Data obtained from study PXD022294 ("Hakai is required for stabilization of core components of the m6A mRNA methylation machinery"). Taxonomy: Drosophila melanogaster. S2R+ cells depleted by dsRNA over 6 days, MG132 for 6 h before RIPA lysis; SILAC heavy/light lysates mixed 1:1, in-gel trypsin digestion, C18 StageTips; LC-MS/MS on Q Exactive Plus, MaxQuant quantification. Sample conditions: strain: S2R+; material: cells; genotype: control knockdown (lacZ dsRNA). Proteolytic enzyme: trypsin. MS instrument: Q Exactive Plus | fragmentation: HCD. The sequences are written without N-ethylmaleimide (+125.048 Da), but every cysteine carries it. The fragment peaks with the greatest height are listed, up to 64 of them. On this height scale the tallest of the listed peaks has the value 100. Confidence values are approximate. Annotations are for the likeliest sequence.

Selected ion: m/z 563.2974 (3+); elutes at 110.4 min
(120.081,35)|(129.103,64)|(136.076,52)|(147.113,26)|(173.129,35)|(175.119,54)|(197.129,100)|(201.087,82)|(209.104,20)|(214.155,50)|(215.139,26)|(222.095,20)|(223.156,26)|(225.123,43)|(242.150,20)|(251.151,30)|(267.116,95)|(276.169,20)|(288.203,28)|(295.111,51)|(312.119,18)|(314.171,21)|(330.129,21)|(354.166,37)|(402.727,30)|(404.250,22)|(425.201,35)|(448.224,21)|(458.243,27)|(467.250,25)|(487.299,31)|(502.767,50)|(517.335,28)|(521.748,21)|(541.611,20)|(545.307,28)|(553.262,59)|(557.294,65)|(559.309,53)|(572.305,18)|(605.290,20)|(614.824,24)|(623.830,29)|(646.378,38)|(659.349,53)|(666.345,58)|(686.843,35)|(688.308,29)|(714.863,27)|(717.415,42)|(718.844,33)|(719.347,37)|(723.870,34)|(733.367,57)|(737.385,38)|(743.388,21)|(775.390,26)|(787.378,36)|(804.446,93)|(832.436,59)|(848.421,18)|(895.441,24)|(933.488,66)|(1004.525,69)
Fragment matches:
y1 +K: 147.113
y3 +KE: 404.250
y4 +L: 517.335
y5 +E: 646.378
y6 +A: 717.415
y7 +S: 804.446
y7²⁺: 402.727
y8 +E: 933.488
y8²⁺: 467.250
y9 +A: 1004.525
y9²⁺: 502.767
y10²⁺ +L: 559.309
y11²⁺ +E: 623.830
y12²⁺ +A: 659.349
y13²⁺ +E: 723.870
b2 +QL: 242.150
y1-H2O: 129.103
y8-H2O²⁺: 458.243
y11-H2O²⁺: 614.824
y13-H2O²⁺: 714.863
b2-NH3: 225.123
b3-NH3: 354.166
b4-NH3: 425.201
b5-H2O: 553.262
b6-H2O: 666.345
b7-H2O: 737.385
a2: 214.155
precursor-H2O³⁺: 557.294
int EA: 201.087
int EAE-H2O: 312.119
int LEA: 314.171
int EAE: 330.129
Top hit: QLEAELAESAELKEK - high, 99%
Modifications: none | Chemical formula: C72H122N18O28 | Monoisotopic mass: 1686.8676 Da | Precursor mass error: +1.6 ppm | Matched intensity: 54% | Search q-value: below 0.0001 | Protein match: Golgin-245 (Golgin245, Q9W1R3) | Protein positions: 1153-1167 | Protein's organism: Drosophila melanogaster | Measured neutral mass: 1686.870 Da | Stretches of unproven order: Q1-L2, K13-E14